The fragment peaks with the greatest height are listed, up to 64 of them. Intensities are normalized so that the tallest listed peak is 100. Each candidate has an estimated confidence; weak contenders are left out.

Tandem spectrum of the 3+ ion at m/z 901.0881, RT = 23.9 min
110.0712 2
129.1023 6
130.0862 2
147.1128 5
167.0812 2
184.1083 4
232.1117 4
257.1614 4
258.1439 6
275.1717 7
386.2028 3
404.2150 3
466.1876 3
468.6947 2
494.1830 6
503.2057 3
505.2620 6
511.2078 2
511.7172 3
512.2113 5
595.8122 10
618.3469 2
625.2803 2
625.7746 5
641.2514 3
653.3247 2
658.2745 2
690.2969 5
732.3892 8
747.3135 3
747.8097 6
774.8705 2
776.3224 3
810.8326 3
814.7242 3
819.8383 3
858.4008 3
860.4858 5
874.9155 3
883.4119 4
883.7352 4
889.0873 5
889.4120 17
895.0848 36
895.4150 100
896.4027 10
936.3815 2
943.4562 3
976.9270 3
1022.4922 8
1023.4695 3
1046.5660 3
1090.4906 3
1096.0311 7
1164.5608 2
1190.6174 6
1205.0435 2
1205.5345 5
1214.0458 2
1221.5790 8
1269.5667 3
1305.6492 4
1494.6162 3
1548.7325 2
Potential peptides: {"QMGGHFGTHSLNEDGSWKNLTEQK": "very strong"}
Mods: none
Calculated monoisotopic mass: 2700.2351 Da
Error: +2.7 ppm
Intensity explained: 85%
Species: Cellulophaga lytica
Observed mass: 2700.242 Da
Order not fixed by the main ion series: G7-T8, H9-L11, N12-E13, G15-S16
What each peak is: {"110.0712": "immonium H", "129.1023": "y1-H2O", "130.0862": "y1-NH3", "147.1128": "y1", "232.1117": "a2", "257.1614": "y2-H2O", "258.1439": "y2-NH3", "275.1717": "y2", "386.2028": "y3-H2O", "404.2150": "y3", "468.6947": "b9-NH3++", "494.1830": "b5-NH3", "505.2620": "y4", "511.2078": "b5", "511.7172": "b10-H2O++", "512.2113": "b10-NH3++", "595.8122": "y10++", "618.3469": "y5", "625.2803": "b12-H2O++", "625.7746": "b12-NH3++", "641.2514": "b6-NH3", "653.3247": "y11++", "658.2745": "b6", "690.2969": "b13-NH3++", "732.3892": "y6", "747.3135": "b14-H2O++", "747.8097": "b14-NH3++", "774.8705": "y13++", "776.3224": "b15-NH3++", "814.7242": "y22+++", "819.8383": "b16-NH3++", "858.4008": "y23+++", "860.4858": "y7", "895.0848": "precursor-H2O+++", "895.4150": "precursor-NH3+++", "936.3815": "b9-NH3", "943.4562": "y16++", "976.9270": "b18-NH3++", "1022.4922": "y18++", "1046.5660": "y8", "1090.4906": "b20-NH3++", "1096.0311": "y19++", "1164.5608": "y20++", "1190.6174": "y10", "1205.0435": "b22-H2O++", "1205.5345": "b22-NH3++", "1214.0458": "b22++", "1221.5790": "y22++", "1269.5667": "b23-NH3++", "1305.6492": "y11", "1494.6162": "b14-NH3", "1548.7325": "y13"}

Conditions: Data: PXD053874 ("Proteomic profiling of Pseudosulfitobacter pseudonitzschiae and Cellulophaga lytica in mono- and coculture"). The study covers Cellulophaga lytica and Pseudosulfitobacter pseudonitzschiae. Recorded for this sample: material: cells from agar colonies; medium: RMAR agar (1.2% agar). Cleaved with trypsin. Fragmentation: HCD; instrument: Orbitrap Exploris 480.